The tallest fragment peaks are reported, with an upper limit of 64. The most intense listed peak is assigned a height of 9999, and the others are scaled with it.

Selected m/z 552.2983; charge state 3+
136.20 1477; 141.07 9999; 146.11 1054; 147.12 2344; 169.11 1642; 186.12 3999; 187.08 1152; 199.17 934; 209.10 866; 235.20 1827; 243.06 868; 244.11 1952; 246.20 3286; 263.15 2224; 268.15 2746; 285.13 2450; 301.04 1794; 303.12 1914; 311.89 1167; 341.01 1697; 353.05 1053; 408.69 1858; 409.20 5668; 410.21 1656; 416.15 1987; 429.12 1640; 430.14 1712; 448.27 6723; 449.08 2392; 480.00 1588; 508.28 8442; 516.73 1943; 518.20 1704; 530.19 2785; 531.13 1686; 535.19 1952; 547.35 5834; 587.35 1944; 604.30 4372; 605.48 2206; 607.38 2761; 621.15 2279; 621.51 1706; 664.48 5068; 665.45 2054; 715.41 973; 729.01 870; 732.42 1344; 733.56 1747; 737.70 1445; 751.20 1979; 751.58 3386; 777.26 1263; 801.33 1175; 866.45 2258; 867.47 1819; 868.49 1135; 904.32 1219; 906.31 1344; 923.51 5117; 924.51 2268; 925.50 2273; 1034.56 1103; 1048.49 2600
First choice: (+57.02)-KVYVGQGDSGVVYVK
ID confidence: 0.60
Close rivals: K(+57.02)VYVGQGDSGVVYVK (confidence 0.30)
The site of the modification is ambiguous.
What each peak is under the best match:
- y1, 147.12
- y2, 246.20
- y3, 409.20
- y4, 508.28
- y5, 607.38
- y6, 664.48
- y7, 751.58
- y8, 866.45
- y9, 923.51
- b1, 186.12
- b2, 285.13
- b3, 448.27
- b4, 547.35
- b6, 732.42
- b10, 1048.49
- y10-NH3, 1034.56
- b2-NH3, 268.15
- b5-NH3, 587.35
- b6-NH3, 715.41
- b5 or y12^2+, 604.30
- imm(Y), 136.20
- y3 iso1, 410.21
- b3 iso1, 449.08
- y6 iso1, 665.45
- y9 iso1, 924.51

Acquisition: The sample derives from Arabidopsis thaliana. Recorded for this sample: material: seedlings (2-week-old); extract: anti-GFP immunoprecipitate. Digestion of the proteins employed trypsin. Recorded on Orbitrap Fusion. Fragment tolerance: 0.5 m/z.